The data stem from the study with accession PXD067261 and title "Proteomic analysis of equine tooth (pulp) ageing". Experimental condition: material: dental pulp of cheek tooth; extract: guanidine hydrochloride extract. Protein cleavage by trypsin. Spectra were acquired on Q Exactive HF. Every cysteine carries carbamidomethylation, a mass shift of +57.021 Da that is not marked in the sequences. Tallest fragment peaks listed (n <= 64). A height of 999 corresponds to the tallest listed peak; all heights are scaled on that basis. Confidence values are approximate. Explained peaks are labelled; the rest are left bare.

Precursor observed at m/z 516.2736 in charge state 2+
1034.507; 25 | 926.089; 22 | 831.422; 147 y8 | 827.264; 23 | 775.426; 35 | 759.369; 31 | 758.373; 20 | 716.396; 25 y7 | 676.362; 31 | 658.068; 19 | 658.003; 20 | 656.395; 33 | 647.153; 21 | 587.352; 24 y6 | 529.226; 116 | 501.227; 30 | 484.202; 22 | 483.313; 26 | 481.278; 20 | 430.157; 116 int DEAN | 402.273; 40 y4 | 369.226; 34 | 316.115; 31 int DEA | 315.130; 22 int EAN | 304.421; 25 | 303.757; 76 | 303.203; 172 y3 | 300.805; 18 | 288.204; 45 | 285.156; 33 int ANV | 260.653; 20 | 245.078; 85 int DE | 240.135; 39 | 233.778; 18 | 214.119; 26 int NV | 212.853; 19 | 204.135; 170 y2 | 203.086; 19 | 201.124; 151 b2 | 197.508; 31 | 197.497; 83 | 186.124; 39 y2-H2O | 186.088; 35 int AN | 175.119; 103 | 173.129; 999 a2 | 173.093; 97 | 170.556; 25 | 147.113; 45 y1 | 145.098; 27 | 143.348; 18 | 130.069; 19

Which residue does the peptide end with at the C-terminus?
Lysine (K).

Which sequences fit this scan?
SLDEANVVGK
Confidence: confident

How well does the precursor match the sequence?
Calc. m/z 516.2720, error +3.1 ppm.